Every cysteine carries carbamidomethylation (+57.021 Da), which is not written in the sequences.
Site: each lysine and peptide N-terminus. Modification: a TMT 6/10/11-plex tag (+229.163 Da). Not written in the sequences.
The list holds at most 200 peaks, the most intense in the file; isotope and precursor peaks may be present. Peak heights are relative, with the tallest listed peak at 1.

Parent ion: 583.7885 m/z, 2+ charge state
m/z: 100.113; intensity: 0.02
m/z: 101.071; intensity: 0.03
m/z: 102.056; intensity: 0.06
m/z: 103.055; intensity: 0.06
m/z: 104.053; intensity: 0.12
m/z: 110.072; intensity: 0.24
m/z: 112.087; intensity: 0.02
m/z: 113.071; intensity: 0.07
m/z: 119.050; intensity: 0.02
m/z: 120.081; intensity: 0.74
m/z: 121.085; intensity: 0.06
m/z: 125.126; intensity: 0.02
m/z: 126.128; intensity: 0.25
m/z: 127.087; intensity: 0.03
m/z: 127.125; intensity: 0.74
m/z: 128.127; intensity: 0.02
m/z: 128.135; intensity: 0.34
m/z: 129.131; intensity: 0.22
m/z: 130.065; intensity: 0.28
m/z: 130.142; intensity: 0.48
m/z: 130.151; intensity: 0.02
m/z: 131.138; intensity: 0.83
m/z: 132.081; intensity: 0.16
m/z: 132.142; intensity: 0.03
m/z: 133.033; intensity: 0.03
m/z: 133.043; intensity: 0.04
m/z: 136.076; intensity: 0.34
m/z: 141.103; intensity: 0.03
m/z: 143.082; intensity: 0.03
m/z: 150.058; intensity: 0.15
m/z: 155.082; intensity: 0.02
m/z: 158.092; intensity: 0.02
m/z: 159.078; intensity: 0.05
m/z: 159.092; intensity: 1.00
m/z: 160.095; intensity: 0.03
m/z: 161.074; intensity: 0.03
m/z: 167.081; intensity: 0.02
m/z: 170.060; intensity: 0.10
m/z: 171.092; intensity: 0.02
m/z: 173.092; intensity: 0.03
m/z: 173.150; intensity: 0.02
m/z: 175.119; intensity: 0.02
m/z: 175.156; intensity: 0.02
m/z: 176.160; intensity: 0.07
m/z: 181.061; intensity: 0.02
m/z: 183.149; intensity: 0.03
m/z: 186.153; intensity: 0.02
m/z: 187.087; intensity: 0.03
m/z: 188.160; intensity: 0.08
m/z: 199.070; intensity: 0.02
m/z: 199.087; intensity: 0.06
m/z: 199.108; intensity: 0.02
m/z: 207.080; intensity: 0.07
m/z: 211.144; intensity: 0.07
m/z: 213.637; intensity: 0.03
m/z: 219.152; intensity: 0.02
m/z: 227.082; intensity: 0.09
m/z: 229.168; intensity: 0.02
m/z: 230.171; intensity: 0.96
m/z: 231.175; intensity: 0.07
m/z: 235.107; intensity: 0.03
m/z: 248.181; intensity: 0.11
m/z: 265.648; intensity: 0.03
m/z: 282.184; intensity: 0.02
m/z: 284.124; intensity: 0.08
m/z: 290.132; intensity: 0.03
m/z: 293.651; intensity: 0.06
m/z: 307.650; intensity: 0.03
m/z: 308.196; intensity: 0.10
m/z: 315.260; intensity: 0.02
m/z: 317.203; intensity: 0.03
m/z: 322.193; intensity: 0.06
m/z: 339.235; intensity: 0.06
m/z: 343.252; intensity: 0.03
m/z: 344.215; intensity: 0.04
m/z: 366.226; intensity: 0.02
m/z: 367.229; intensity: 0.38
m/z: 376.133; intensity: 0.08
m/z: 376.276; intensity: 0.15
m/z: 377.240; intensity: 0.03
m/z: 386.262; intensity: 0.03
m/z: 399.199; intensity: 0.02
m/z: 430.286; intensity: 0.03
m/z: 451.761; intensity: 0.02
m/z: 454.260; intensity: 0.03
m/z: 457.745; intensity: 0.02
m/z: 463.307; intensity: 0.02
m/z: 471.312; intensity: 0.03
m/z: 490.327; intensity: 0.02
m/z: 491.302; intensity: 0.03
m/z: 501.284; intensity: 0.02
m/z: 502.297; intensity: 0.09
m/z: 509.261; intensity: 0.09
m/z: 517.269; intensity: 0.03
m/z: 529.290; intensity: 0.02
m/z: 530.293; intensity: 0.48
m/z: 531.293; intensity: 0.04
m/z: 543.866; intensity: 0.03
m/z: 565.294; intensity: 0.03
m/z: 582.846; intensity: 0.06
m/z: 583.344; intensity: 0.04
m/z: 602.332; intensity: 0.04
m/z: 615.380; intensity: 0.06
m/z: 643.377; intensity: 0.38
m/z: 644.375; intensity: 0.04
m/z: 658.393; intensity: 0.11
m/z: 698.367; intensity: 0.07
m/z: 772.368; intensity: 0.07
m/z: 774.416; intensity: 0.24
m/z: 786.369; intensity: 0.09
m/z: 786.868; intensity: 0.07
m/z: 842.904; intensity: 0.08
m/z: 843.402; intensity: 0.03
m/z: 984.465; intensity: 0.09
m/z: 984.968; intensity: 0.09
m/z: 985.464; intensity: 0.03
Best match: HYLMWGM - probable
Mods: only the fixed ones; Formula: C52[13C]4H80N11[15N]O11S2; Error: +0.8 ppm; Share of listed intensity explained: 62%; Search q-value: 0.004; Protein match: Complement C3 (C3, A0ABI8ASK7); Protein positions: 1679-1685; Precursor neutral mass: 1165.562 Da; Specificity: one end was not made by the enzyme
Annotation:
mz,ion
104.053,Imm-M
110.072,Imm-H
126.128,reporter ion
127.125,reporter ion
128.127,reporter ion
128.135,reporter ion
129.131,reporter ion
130.142,reporter ion
131.138,reporter ion
132.142,reporter ion 13C
136.076,Imm-Y
150.058,y1
159.092,Imm-W
160.095,Imm-W 13C
207.080,y2
230.171,whole tag
231.175,whole tag 13C
339.235,a1
367.229,b1
502.297,a2
509.261,b6 2+
530.293,b2
531.293,b2 13C
615.380,a3
643.377,b3
644.375,b3 13C
774.416,b4

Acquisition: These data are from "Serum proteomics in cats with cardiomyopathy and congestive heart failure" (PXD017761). Species sampled: Felis catus. Experimental condition: material: serum. The proteins underwent trypsin digestion. The instrument used was Q Exactive.